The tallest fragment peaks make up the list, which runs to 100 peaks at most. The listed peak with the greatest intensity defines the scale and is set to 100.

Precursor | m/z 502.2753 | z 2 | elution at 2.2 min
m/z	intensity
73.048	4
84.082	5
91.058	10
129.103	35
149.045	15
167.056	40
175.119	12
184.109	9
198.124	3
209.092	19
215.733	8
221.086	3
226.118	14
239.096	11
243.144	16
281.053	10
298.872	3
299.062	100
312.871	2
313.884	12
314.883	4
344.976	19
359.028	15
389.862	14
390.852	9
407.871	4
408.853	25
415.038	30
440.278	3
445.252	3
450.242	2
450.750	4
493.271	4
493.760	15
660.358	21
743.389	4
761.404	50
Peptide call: NKTGYHKR
ID confidence: 0.99
Modified residues: none | Formula: C43H70N16O12 | Mass error: +0.1 ppm | Explained intensity: 26% | Protein match: 50S ribosomal protein L21 (rplU, Q0RPF8) | Taxon: Frankia alni | Observed mass: 1002.536 Da
Identified fragments:
84.082,imm. K-NH3
175.119,y1
226.118,b2-NH3
243.144,b2
440.278,y3
445.252,y7^2
493.271,precursor-H2O^2
493.760,precursor-NH3^2
660.358,y5
743.389,y6-H2O
761.404,y6

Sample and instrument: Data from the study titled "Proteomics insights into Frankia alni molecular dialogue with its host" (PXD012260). The sample derives from Frankia alni ACN14a. Sample conditions: strain: ACN14a. Enzyme used for proteolysis: trypsin. Instrument: Q Exactive.